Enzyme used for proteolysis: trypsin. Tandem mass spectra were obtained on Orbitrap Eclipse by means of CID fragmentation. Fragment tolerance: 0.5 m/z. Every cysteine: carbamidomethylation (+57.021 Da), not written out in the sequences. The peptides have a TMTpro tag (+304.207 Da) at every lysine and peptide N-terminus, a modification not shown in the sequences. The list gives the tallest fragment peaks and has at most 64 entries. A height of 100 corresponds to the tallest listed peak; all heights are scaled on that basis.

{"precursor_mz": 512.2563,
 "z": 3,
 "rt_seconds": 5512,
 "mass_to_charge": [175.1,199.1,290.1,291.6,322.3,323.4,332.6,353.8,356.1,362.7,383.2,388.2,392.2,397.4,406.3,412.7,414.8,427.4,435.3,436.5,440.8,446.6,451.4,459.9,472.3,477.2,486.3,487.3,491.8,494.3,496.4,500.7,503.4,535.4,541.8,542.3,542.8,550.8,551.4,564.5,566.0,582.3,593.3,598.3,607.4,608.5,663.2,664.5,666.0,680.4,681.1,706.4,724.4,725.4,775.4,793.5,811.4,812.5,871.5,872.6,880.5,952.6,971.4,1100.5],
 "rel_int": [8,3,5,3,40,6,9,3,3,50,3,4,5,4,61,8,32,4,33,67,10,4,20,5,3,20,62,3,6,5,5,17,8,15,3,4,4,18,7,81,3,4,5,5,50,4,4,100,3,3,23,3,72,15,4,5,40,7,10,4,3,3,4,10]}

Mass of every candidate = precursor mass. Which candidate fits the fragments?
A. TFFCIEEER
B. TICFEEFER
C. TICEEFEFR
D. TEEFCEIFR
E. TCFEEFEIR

Answer: D
Matched fragment ions of the b and y series: 3 for A, 3 for B, 5 for C, 15 for D and 5 for E.

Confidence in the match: 99%
Labelled peaks: 664.5 [b3]; 724.4 [y5]; 436.5 [y6(2+)]; 486.3 [b5(2+)]; 406.3 [b1 or b4(2+)]; 607.4 [b7(2+)]; 362.7 [y5(2+)]; 322.3 [y2]; 811.4 [b4]; 435.3 [y3]; 681.1 [b8(2+)]; 477.2 [b5-18(2+)]; 550.8 [b6(2+)]; 500.7 [y7(2+)]; 535.4 [b2]; 725.4 [y5 isotope]; 1100.5 [b6]; 871.5 [y6]; 175.1 [y1]; 812.5 [b4 isotope]; 491.8 [y7-18(2+)]; 598.3 [b7-18(2+)]; 872.6 [y6 isotope]; 971.4 [b5]; 541.8 [b6-18(2+)]